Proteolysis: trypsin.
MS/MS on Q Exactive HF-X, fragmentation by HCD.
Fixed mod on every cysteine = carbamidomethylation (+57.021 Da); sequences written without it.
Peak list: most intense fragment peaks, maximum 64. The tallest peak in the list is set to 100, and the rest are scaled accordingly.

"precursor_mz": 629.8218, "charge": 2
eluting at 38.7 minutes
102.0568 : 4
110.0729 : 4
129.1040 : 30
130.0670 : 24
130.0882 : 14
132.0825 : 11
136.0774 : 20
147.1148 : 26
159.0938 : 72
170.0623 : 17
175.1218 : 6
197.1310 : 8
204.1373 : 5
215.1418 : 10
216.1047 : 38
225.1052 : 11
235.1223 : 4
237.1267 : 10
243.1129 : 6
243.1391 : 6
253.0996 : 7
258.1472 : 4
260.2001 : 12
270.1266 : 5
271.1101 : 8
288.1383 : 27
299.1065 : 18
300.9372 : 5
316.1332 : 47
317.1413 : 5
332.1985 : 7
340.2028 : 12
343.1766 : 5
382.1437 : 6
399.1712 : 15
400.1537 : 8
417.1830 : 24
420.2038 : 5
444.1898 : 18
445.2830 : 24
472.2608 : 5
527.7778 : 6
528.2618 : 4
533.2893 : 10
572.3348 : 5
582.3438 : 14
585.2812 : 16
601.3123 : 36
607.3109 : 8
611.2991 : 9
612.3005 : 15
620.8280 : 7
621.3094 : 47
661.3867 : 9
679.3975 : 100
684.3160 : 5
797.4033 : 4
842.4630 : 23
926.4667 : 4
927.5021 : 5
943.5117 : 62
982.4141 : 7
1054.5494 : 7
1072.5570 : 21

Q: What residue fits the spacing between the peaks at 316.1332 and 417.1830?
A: With a residue mass of 101.0477, threonine (T) matches the gap of 101.0498.

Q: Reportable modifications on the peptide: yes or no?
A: No, none to report.

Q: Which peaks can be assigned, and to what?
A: 679.40 y6; 159.09 imm. W; 943.51 y8; 621.31 prec-NH3²⁺; 316.13 b2; 129.10 y1-H2O; 288.14 a2; 147.11 y1; 417.18 b3; 445.28 y4; 842.46 y7; 1072.56 y9; 136.08 imm. Y; 399.17 b3-H2O; 582.34 y5; 130.09 y1-NH3; 340.20 y6²⁺; 260.20 y2; 533.29 internal PHGQL; 982.41 b8-NH3; 1054.55 y9-H2O; 527.78 y9-H2O²⁺; 420.20 internal PHGQ; 472.26 y8²⁺; 235.12 internal PH; 102.06 imm. E; 110.07 imm. H

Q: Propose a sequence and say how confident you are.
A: WETYPHGQLK (confidence 99%)

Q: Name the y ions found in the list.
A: y1, y2, y4, y5, y6, y7, y8 and y9.

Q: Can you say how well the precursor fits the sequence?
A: The m/z calculates to 629.8144, so the error is +11.8 ppm.